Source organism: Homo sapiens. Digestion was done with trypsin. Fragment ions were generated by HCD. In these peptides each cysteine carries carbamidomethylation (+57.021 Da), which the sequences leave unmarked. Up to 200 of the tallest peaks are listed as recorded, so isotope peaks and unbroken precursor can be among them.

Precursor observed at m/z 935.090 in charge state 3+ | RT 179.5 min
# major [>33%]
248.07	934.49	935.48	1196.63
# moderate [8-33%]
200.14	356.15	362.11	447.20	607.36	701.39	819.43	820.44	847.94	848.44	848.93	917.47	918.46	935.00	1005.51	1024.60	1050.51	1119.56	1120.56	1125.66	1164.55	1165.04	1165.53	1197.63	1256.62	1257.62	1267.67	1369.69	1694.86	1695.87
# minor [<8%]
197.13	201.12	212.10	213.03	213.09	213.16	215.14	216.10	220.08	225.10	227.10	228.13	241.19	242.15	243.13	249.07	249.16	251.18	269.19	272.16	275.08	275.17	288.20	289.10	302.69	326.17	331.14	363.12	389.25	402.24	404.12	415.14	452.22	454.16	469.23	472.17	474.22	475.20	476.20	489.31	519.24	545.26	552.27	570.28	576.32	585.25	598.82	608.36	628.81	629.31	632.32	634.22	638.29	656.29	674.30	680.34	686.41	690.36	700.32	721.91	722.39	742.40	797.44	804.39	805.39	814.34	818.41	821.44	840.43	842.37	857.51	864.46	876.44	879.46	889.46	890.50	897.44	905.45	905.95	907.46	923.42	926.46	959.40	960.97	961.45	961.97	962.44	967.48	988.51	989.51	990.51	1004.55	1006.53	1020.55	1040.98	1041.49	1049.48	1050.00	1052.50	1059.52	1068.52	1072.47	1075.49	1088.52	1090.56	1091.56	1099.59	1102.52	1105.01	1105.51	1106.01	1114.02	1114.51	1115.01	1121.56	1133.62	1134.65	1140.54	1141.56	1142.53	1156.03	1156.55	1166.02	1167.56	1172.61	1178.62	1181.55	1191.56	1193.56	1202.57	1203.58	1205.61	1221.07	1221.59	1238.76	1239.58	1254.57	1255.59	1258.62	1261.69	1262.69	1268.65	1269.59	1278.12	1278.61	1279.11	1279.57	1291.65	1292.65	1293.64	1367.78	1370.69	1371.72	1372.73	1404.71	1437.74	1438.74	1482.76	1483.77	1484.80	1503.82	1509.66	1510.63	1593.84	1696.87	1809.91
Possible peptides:
* SCNITECQDPDLLHNWPDAFTLR with an M+1 precursor (0.90)
Molecular formula: C120H180N34O40S2; Matched intensity: 38%; Bonds covered: 17 of 22; Neutral mass: 2802.248 Da (M+1 peak); Order not shown by the fragments: S1-C2, C7-Q8, P10-D11, A19-F20, L22-R23
Annotation:
220.08 a2
248.07 b2
249.07 b2 isotope
288.20 y2
326.17 internal-PDL
362.11 b3
363.12 b3 isotope
389.25 y3
404.12 internal-CQD
447.20 a4
475.20 b4
476.20 b4 isotope
607.36 y5
608.36 y5 isotope
628.81 y10 2+
629.31 y10 2+ isotope
690.36 internal-PDLLHN
722.39 y6
819.43 y7
820.44 y7 isotope
821.44 y7 2nd isotope
847.94 y14 2+
848.44 y14 2+ isotope
848.93 y14 2+ 2nd isotope
905.45 y15 2+
905.95 y15 2+ isotope
960.97 y16-NH3 2+
1005.51 y8
1040.98 y17-NH3 2+
1041.49 y17-NH3 2+ isotope
1049.48 y17 2+
1102.52 y9-NH3
1105.01 y18-H2O 2+
1105.51 y18-NH3 2+
1106.01 y18-NH3 2+ isotope
1114.02 y18 2+
1119.56 y9
1120.56 y9 isotope
1121.56 y9 2nd isotope
1156.03 y19-NH3 2+
1164.55 y19 2+
1165.04 y19 2+ isotope
1221.07 y20 2+
1239.58 y10-NH3
1256.62 y10
1257.62 y10 isotope
1258.62 y10 2nd isotope
1269.59 y21-NH3 2+
1278.12 y21 2+
1369.69 y11
1370.69 y11 isotope
1482.76 y12
1483.77 y12 isotope
1694.86 y14
1695.87 y14 isotope
1696.87 y14 2nd isotope
1809.91 y15